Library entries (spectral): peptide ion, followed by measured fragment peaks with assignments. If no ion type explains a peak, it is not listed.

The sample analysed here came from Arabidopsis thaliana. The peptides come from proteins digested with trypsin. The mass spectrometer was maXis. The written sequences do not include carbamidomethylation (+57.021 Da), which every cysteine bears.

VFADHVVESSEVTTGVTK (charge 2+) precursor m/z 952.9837
Masse 248.1588, Int. 23 y2
Masse 404.2526, Int. 13 y4
Masse 570.2626, Int. 57 b5
Masse 606.3385, Int. 19 y6
Masse 669.3340, Int. 100 b6
Masse 705.4053, Int. 22 y7
Masse 736.8809, Int. 30 y14^2+
Masse 768.4011, Int. 29 b7
Masse 829.9116, Int. 27 y16^2+
Masse 834.4433, Int. 11 y8
Masse 897.4434, Int. 13 b8
Masse 903.4377, Int. 9 y17^2+
Masse 984.4694, Int. 16 b9
Masse 1008.5270, Int. 31 y10
Masse 1137.5570, Int. 24 y11
Masse 1236.6261, Int. 66 y12
Masse 1299.6133, Int. 12 b12
Masse 1335.6951, Int. 12 y13
Confidence: 0.99

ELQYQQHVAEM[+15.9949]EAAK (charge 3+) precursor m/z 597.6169
Masse 215.1398, Int. 47 a2
Masse 225.1215, Int. 39 b2-H2O
Masse 242.1497, Int. 18 LQ internal
Masse 243.1325, Int. 15 b2
Masse 257.1247, Int. 11 QQ internal
Masse 289.1852, Int. 28 y3
Masse 292.1298, Int. 20 QY internal
Masse 353.1810, Int. 100 b3-H2O
Masse 420.1873, Int. 19 QYQ internal
Masse 501.2369, Int. 22 y9^2+
Masse 556.2606, Int. 16 y10-H2O^2+
Masse 556.7523, Int. 27 y10-NH3^2+
Masse 557.2435, Int. 26 YQQH internal
Masse 565.2629, Int. 26 y5
Masse 620.2898, Int. 36 y11-H2O^2+
Masse 620.7784, Int. 19 y11-NH3^2+
Masse 630.3037, Int. 19 y6-CH4SO
Masse 710.8307, Int. 82 y12^2+
Masse 765.3420, Int. 40 y7
Masse 766.3457, Int. 92 y13-NH3^2+
Masse 774.8672, Int. 26 y13^2+
Masse 864.4138, Int. 56 y8
Masse 1001.4702, Int. 14 y9
Confidence: 0.99

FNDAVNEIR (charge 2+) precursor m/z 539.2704
Masse 245.0912, Int. 15 b2-NH3
Masse 262.1172, Int. 22 b2
Masse 271.1763, Int. 29 y2-NH3
Masse 288.2009, Int. 48 y2
Masse 301.1113, Int. 14 NDA internal
Masse 357.1779, Int. 18 NEI internal
Masse 360.1193, Int. 44 b3-NH3
Masse 377.1478, Int. 27 b3
Masse 400.2208, Int. 17 y3-NH3
Masse 417.2437, Int. 14 y3
Masse 514.2614, Int. 25 y4-NH3
Masse 531.2849, Int. 100 y4
Masse 630.3564, Int. 72 y5
Masse 701.3942, Int. 71 y6
Masse 798.3975, Int. 16 y7-H2O
Masse 816.4190, Int. 82 y7
Masse 913.4453, Int. 22 y8-NH3
Masse 930.4606, Int. 16 y8
Confidence: 0.99